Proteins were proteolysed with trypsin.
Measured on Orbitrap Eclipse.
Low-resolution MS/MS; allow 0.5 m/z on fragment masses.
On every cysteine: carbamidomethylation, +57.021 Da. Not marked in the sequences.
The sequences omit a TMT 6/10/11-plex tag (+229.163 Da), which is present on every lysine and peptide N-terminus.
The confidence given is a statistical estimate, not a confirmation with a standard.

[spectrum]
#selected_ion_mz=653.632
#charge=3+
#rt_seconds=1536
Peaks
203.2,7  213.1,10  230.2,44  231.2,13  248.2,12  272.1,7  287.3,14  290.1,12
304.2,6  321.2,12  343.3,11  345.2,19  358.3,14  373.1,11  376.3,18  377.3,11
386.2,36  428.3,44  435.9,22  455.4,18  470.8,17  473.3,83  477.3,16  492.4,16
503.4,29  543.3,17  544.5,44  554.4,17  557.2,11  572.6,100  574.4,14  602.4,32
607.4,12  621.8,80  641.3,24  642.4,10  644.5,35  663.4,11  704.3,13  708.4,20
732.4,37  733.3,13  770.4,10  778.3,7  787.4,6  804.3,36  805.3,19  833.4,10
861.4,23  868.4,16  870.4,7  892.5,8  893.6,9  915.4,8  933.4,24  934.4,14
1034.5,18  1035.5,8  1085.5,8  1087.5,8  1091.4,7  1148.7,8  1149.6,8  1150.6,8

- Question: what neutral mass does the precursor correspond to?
  The neutral mass is 1957.874 Da, from (m/z − 1.00728) × 3.

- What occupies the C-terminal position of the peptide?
  It is arginine (R).

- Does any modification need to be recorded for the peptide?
  Yes. On the peptide: oxidation on M12.

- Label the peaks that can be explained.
  345.2 is y3 | 492.4 is y4 | 607.4 is y5 | 304.2 is y5 2+ | 708.4 is y6 | 868.4 is y7 | 787.4 is y13 2+ | 287.3 is b1 | 386.2 is b2 | 473.3 is b3 | 732.4 is b5 | 861.4 is b6 | 1091.4 is b8 | 778.3 is y13-H2O 2+ | 455.4 is b3-H2O | 554.4 is b4-H2O | 358.3 is a2 | 833.4 is a6 | 733.3 is b5 13C

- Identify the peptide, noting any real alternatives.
    GVSVCETECTDM[+15.9949]GLR (secure)